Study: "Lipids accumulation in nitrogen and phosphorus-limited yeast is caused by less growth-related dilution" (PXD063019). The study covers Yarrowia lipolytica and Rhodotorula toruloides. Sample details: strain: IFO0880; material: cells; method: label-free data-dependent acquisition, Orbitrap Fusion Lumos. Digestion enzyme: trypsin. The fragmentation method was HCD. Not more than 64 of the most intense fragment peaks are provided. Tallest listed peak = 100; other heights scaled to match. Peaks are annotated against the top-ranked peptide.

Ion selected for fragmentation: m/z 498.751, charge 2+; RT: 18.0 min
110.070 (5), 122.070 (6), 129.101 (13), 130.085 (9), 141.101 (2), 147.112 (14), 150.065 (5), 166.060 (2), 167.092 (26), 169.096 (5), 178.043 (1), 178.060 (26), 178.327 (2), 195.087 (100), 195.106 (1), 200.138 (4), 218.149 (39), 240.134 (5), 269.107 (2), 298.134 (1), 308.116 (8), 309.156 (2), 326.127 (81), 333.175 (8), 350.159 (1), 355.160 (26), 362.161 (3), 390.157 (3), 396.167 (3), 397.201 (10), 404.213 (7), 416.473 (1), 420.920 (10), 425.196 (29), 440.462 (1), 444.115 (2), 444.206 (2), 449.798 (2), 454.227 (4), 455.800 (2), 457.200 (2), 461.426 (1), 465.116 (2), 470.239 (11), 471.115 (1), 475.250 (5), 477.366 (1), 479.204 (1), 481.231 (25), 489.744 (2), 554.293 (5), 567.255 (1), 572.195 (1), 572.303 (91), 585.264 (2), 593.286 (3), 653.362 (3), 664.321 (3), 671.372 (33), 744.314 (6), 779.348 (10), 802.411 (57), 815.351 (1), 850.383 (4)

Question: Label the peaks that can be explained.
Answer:
y1 +K	147.11
y2 +A	218.15
y3 +D	333.18
y4 +A	404.21
y5 +A	475.25
y6 +P	572.30
y7 +V	671.37
y8 +M	802.41
y9++ +H	470.24
b2 +GH	195.09
b3 +M	326.13
b4 +V	425.20
b6 +PA	593.29
b7 +A	664.32
b8 +D	779.35
b9 +A	850.38
y1-H2O	129.10
y1-NH3	130.09
y2-H2O	200.14
y6-H2O	554.29
y7-H2O	653.36
b3-H2O	308.12
a2	167.09
a3	298.13
a4	397.20
precursor-H2O++	489.74
PA-CO internal	141.10
PA internal	169.10
PAA internal	240.13
HM internal	269.11
PAAD internal	355.16
imm H	110.07

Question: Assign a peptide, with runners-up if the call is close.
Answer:
1. GHMVPAADAK | 99%

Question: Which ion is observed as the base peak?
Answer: The signal at m/z 195.087 corresponds to b2, namely the first 2 residues (GH), charge 1+.